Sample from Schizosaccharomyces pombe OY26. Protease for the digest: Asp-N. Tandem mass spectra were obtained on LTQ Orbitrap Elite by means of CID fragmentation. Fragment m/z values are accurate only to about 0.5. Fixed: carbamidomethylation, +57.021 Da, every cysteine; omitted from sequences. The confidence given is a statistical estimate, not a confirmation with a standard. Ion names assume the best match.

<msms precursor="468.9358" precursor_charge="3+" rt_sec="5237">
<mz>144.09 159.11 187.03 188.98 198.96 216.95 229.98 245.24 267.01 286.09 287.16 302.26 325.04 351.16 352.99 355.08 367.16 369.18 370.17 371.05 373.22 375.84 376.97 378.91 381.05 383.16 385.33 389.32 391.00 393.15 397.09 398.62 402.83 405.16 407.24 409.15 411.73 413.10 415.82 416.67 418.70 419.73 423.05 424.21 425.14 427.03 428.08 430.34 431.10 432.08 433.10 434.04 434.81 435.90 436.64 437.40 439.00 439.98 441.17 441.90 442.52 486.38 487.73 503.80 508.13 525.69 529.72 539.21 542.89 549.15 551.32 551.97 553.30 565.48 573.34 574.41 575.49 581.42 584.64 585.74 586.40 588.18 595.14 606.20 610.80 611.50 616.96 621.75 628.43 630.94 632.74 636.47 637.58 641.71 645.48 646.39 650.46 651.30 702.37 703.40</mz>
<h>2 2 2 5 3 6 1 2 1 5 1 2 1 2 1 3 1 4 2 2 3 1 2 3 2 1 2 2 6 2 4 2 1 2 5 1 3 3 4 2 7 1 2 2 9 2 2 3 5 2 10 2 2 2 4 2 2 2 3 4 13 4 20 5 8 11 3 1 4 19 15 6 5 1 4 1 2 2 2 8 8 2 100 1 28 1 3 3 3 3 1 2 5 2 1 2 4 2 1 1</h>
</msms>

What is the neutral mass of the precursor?
1403.786 Da, where the mass equals 3 times (m/z − 1.00728).

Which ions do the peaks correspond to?
595.14 (y11++), 551.32 (y10++), 442.52 (y8-H2O++ or y8-NH3++), 425.14 (b12+++ or y12-NH3+++), 391.00 (b4), 216.95 (b2), 188.98 (a2), 573.34 (y5), 486.38 (y4), 373.22 (y3), 574.41 (y5 M+1)

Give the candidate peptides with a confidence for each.
DTSSLAKESLKLL
Probability: 99%

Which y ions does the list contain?
y3, y4, y5, y10 and y11.

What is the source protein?
Mitochondrial import inner membrane translocase subunit tim50 (tim50, O13636), residues 54 to 66.